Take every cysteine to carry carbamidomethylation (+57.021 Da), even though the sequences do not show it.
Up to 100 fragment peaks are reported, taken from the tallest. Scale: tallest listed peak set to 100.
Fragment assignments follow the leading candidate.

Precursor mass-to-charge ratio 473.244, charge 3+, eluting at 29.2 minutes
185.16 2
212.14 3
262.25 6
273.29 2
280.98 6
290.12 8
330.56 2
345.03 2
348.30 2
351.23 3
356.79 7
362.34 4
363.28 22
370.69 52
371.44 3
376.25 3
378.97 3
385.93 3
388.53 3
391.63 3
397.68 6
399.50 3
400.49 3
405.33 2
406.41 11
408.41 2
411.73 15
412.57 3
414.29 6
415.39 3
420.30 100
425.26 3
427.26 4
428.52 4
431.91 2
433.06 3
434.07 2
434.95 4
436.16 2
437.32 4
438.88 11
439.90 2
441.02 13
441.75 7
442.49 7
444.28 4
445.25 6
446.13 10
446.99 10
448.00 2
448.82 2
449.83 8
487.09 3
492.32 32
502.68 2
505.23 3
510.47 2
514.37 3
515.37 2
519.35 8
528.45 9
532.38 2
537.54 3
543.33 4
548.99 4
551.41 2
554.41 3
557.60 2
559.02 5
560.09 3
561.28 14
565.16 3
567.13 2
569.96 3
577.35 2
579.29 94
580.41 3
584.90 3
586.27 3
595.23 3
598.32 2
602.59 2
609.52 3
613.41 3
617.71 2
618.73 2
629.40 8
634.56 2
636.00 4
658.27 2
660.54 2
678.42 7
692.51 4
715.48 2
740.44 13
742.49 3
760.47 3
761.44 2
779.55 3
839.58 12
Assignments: 692.51 (y6) | 420.30 (y7²⁺ or b6²⁺) | 561.28 (b4-H2O or y5-H2O) | 579.29 (y5 or b4) | 839.58 (y7 or b6)
Rank 1: RFM(ox)KM(ox)LHAHSK
Probability correct: 90%
Not ruled out: -
Modifications: oxidation on M3 and oxidation on M5
Formula: C61H100N20O15S2
Calculated monoisotopic mass: 1416.7118 Da
Share of listed intensity explained: 32%
Bonds covered: 1 of 10
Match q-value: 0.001
Taxon: Mus musculus
Precursor neutral mass: 1416.710 Da
Stretches of unproven order: R1-M5, L6-K11

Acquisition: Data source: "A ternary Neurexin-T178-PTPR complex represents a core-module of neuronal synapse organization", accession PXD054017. Species in the dataset: Mus musculus and Rattus norvegicus. Experimental condition: material: brain membrane fraction; treatment: affinity purification with anti-NRX3; method: Orbitrap Elite, CID top10. Digestion enzyme: trypsin. Fragmentation mode: CID. Fragment masses are of low resolution, good to about 0.5 m/z.